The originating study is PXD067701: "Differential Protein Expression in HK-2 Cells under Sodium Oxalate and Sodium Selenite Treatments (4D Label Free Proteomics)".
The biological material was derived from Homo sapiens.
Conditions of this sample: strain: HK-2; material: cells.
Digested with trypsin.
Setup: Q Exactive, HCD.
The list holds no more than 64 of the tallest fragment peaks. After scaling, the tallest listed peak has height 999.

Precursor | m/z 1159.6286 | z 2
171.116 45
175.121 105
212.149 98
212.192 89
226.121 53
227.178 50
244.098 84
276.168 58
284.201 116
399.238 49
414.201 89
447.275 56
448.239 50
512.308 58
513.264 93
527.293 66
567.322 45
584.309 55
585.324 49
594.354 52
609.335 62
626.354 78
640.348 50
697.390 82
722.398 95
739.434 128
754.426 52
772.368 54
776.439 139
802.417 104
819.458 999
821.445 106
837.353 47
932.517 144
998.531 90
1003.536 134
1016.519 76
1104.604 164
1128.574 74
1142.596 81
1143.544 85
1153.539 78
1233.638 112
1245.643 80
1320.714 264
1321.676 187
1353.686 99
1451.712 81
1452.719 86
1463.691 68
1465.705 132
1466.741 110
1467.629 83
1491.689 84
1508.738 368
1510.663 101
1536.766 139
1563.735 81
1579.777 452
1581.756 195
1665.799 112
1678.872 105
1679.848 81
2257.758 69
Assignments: 175.12 -> y_1+ +R; 276.17 -> y_2+ +T; 447.28 -> y_3+ +K(carb); 722.40 -> y_6+ +GAF; 819.46 -> y_7+ +P; 932.52 -> y_8+ +L; 1104.60 -> y_10+ +TA; 1233.64 -> y_11+ +E; 1320.71 -> y_12+ +S; 1451.71 -> y_13+ +M; 1508.74 -> y_14+ +G; 1579.78 -> y_15+ +A; 1678.87 -> y_16+ +V; 227.18 -> b_2+ +II; 284.20 -> b_3+ +G; 512.31 -> b_5+ +LD; 739.43 -> b_7+ +QV; 998.53 -> b_10+ +AGM; 802.42 -> y_7-NH3+; 226.12 -> int(PGA); 414.20 -> int(GLDQ); 1452.72 -> y_13+ M+1
Proposed peptides:
- IIGLDQVAGMSETALPGAFK(carb)TR (confidence 90%)
Mods: carbamylation on K20; Precursor mass error: +14.1 ppm; Explained intensity: 51%; Source protein: Myosin-9 (MYH9, P35579); Position in protein: 618-639; Species: Homo sapiens; Measured neutral mass: 2317.243 Da; Residues the ladder does not order: L4-D5, T13-A14, G17-F19